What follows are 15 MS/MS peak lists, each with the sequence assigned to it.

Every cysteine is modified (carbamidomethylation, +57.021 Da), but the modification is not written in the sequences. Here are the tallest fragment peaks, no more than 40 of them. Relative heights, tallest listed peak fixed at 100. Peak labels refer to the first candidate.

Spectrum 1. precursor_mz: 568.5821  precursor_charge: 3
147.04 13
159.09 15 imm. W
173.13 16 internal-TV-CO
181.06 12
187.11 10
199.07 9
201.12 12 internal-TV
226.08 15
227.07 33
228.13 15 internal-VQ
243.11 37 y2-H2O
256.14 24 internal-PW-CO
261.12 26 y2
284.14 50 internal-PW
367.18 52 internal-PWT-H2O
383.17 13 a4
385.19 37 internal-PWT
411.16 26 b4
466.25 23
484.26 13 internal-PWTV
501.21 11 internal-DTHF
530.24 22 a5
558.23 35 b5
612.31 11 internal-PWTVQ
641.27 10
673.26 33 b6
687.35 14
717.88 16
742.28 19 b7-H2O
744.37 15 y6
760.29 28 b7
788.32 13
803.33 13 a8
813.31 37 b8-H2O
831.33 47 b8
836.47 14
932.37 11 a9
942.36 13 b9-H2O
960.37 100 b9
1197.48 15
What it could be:
  GDTHFDSAEPWTVQN [99%]
Mods: none; Calculated mass: 1702.7223 Da; From protein: Matrix metalloproteinase-14 (Mmp14, P53690); Residues whose order the peaks leave open: G1-H4, P10-V13, Q14-N15

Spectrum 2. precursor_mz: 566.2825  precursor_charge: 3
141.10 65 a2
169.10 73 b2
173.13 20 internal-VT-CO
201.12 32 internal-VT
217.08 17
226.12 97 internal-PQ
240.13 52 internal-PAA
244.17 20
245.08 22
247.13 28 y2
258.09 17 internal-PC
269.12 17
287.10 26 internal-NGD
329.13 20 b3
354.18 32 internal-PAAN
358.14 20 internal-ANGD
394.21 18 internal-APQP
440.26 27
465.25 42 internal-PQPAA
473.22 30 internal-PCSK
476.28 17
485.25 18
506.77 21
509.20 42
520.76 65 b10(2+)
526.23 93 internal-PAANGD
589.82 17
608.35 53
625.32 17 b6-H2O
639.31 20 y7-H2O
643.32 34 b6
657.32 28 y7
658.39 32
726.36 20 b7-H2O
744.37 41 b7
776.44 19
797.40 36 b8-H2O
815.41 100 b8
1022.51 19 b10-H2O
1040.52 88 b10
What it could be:
  APCSKVTAPQPAANGDL [90%]
Mods: only the fixed ones; Calculated mass: 1695.8250 Da; From protein: Calcium-transporting ATPase type 2C member 1 (Atp2c1, Q80XR2); Residues whose order the peaks leave open: A1-P2, S4-V6, P9-Q10, P11-G15, D16-L17

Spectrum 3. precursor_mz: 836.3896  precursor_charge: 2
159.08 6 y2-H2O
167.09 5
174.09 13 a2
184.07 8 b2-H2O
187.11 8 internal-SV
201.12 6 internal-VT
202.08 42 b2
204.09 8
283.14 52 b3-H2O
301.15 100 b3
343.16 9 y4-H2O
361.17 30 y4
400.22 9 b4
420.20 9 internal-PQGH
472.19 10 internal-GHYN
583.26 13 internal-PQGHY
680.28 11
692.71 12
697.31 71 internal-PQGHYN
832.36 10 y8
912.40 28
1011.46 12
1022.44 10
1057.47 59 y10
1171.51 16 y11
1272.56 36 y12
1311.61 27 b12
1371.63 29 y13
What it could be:
  NSVVTNPQGHYNPSTG [90%]
Mods: none; Calculated mass: 1670.7649 Da; Residues whose order the peaks leave open: N1-S2, P7-Q8, G9-N12, P13-G16

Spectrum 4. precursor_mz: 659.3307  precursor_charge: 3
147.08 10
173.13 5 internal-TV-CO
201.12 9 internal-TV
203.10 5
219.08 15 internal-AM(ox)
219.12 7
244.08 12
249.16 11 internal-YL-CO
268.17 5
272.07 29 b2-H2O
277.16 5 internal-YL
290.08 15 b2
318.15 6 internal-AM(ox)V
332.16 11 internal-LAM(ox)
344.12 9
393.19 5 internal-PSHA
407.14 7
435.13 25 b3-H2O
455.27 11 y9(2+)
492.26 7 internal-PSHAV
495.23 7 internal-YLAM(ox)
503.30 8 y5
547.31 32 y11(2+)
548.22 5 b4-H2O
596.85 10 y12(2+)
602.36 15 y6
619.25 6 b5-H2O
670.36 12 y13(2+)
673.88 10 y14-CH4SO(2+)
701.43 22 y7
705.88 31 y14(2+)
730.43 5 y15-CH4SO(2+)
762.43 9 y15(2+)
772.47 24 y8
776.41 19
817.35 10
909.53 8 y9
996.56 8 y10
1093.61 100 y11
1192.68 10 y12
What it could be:
  ECYLAM(ox)VPSHAVVARTVG [99%]
Mods: oxidation on M6; Calculated mass: 1974.9656 Da; From protein: Serotransferrin (TF, Q29443); Residues whose order the peaks leave open: E1-C2, A14-G18

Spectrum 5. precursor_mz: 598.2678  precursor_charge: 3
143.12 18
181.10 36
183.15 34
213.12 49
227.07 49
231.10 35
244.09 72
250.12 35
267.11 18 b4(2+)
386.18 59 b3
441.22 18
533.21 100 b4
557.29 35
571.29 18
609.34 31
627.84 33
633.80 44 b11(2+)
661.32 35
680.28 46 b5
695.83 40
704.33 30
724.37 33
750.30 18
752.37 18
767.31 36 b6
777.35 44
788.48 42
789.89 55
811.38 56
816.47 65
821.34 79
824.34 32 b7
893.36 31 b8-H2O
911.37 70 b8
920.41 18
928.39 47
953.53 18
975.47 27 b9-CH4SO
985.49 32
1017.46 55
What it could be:
  RDNM(ox)FSGSKINYTED [99%]
Mods: oxidation on M4; Calculated mass: 1791.7734 Da; From protein: Glucose-6-phosphate isomerase (Gpi1, B2RXT5); Residues whose order the peaks leave open: R1-N3, K9-N11, Y12-D15

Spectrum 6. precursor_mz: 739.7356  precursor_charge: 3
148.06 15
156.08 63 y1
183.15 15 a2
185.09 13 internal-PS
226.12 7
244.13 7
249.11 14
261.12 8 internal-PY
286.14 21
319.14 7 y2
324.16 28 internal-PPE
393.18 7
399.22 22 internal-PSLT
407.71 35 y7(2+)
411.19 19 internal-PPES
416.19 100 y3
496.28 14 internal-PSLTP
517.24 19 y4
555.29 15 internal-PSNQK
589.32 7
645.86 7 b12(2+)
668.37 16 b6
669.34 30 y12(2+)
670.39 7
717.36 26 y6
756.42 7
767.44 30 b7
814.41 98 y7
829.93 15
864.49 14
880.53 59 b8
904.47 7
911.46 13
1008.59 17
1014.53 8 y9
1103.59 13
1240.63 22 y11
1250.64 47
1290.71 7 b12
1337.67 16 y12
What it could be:
  LPSNQKVIPPESLPSLTPYH [99%]
Mods: none; Calculated mass: 2216.1841 Da; Residues whose order the peaks leave open: L1-K6, P10-E11, S15-L16

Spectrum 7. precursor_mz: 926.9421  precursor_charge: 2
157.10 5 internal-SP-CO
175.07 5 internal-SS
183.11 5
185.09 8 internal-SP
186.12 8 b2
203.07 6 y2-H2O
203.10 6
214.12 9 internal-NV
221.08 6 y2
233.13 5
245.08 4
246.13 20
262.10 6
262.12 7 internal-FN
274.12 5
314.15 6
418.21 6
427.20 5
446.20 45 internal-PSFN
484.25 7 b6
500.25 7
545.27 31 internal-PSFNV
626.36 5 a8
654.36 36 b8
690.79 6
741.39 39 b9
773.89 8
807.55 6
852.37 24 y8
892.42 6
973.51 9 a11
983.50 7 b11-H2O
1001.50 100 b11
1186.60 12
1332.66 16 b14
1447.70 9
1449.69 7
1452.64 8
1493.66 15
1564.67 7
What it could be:
  KGGPGSAVSPYPSFNVSSD [90%]
Mods: none; Calculated mass: 1851.8639 Da; From protein: Annexin A1 (Anxa1, P10107); Residues whose order the peaks leave open: K1-G2, G3-S6, A7-V8, P10-Y11, P12-F14, N15-S17, S18-D19

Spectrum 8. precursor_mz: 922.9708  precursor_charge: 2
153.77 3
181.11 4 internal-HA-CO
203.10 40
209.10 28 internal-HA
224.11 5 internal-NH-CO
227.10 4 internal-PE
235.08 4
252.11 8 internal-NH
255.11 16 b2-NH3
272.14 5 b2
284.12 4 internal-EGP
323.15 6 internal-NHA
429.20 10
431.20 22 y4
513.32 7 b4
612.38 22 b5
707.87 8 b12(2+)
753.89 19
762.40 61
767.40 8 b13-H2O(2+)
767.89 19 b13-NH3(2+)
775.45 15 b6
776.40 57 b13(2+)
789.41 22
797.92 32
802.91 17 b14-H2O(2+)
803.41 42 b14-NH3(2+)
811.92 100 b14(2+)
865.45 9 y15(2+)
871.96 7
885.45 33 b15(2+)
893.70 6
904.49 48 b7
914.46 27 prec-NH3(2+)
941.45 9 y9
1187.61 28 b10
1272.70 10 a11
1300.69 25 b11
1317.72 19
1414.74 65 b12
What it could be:
  DRKIVYEGPELNHAFG [99%]
Mods: none; Calculated mass: 1843.9217 Da; From protein: Prolow-density lipoprotein receptor-related protein 1 (Lrp1, Q91ZX7); Residues whose order the peaks leave open: K3-I4, G8-E10

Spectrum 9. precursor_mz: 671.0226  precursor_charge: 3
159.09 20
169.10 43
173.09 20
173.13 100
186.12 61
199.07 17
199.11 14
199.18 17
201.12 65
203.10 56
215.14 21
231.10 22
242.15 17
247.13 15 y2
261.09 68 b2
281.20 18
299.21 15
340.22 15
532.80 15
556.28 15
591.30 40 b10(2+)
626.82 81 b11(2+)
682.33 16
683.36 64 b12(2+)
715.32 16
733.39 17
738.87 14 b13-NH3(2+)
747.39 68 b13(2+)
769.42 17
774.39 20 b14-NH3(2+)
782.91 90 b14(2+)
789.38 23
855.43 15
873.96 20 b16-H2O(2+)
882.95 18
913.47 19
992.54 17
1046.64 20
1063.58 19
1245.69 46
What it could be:
  MEIQPFHRAAAIQAISLD [90%]
Mods: none; Calculated mass: 2010.0357 Da; From protein: Semaphorin-7A (Sema7a, Q9QUR8); Residues whose order the peaks leave open: M1-E2, I3-A10, I15-S16, L17-D18

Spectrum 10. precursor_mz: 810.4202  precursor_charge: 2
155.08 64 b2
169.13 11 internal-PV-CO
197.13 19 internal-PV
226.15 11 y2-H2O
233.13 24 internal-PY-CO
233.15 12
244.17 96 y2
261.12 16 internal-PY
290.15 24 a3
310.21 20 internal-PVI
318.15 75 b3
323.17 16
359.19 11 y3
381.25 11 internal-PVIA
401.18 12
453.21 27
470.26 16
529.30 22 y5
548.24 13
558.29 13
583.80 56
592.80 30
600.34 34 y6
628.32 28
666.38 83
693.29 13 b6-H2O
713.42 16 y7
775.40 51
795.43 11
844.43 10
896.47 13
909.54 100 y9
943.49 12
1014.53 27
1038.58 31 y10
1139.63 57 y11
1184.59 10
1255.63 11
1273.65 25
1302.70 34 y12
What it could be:
  GPYYTEPVIAGLDPK [99%]
Mods: none; Calculated mass: 1618.8243 Da; From protein: Proteasome subunit beta type-3 (Psmb3, Q9R1P1); Residues whose order the peaks leave open: G1-P2, P7-V8, G11-L12, P14-K15

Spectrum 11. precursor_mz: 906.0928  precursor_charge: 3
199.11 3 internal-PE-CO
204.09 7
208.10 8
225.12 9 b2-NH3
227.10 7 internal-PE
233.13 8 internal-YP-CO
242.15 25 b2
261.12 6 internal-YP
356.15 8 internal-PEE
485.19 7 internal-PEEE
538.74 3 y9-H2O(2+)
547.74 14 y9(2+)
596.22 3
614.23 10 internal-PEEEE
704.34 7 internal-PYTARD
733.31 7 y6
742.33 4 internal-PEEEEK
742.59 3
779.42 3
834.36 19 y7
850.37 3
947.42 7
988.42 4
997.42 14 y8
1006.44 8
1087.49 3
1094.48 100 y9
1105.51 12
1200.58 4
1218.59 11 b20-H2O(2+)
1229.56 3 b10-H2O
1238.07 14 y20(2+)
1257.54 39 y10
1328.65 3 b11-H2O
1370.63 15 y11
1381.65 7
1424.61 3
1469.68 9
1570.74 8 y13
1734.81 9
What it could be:
  LQPEEEEKYTVIYPYTARDQDE [90%]
Mods: none; Calculated mass: 2715.2552 Da; From protein: SH3 and PX domain-containing protein 2B (Sh3pxd2b, A2AAY5); Residues whose order the peaks leave open: L1-Q2, P3-Y9, T10-V11, A17-E22

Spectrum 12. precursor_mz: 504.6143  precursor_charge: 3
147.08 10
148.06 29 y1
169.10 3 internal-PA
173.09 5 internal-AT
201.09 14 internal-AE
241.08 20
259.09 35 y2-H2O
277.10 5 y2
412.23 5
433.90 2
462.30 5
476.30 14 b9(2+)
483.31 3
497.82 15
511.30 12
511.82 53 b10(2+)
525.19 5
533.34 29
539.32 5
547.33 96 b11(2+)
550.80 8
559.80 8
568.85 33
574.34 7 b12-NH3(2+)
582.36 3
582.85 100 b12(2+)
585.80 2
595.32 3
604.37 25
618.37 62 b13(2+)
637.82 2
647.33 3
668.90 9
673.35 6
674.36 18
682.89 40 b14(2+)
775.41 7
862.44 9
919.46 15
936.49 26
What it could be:
  KRRAVATPAAAAAEE [90%]
Mods: none; Calculated mass: 1510.8216 Da; From protein: Large neutral amino acids transporter small subunit 1 (Slc7a5, Q9Z127); Residues whose order the peaks leave open: K1-A9

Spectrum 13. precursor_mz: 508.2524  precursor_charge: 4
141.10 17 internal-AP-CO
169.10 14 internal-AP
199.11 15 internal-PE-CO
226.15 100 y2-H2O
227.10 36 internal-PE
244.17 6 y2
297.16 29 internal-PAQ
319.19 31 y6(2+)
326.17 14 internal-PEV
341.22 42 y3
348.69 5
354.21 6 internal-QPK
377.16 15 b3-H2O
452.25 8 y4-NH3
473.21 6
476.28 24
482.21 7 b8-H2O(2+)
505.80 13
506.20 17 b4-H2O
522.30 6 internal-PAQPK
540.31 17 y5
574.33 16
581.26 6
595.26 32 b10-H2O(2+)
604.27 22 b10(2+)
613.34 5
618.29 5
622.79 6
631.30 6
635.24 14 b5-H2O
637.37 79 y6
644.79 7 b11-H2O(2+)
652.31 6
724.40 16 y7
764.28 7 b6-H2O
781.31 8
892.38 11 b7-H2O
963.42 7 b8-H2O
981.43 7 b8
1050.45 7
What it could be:
  EQHEEEKAPEVSPAQPKP [90%]
Mods: none; Calculated mass: 2028.9752 Da; From protein: Protein PRRC2C (Prrc2c, Q3TLH4); Residues whose order the peaks leave open: E1-A8, P9-E10, A14-Q15, K17-P18

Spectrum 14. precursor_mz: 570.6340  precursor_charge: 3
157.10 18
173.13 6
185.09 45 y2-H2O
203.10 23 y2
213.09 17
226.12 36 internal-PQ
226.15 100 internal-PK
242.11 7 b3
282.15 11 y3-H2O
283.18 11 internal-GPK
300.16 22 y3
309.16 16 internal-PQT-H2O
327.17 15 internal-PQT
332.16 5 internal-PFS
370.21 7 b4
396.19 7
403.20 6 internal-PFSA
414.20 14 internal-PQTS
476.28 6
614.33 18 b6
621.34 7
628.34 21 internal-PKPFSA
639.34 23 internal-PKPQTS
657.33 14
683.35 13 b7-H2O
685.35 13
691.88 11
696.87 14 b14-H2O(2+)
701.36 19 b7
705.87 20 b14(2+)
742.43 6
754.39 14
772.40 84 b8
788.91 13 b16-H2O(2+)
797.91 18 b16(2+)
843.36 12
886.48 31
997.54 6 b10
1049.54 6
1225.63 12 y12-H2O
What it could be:
  SGPKPFSAPKPQTSPSP [99%]
Mods: none; Calculated mass: 1708.8784 Da; From protein: Adenylyl cyclase-associated protein 1 (Cap1, P40124); Residues whose order the peaks leave open: S1-P3, P5-F6, P9-K10, P11-S14

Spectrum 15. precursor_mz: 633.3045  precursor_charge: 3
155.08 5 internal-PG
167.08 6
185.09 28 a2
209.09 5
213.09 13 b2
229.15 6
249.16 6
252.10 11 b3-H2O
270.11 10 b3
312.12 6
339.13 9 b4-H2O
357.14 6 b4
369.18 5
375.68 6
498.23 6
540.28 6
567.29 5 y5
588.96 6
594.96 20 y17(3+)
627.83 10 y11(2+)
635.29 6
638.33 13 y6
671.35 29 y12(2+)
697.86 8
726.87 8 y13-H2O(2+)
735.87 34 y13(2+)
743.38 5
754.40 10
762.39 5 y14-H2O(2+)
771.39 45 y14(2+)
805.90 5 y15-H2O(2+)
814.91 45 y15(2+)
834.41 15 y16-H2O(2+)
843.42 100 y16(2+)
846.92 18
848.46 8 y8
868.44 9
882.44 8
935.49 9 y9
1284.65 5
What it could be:
  DPGSAESYRSPLAARYAS [99%]
Mods: none; Calculated mass: 1896.8966 Da; From protein: Adenylosuccinate lyase (Adsl, P54822); Residues whose order the peaks leave open: Y8-R9, P11-L12, A14-S18

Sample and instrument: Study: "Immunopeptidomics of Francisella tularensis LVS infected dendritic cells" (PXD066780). Sample preparation did not include digestion with a protease. The instrument was Q Exactive.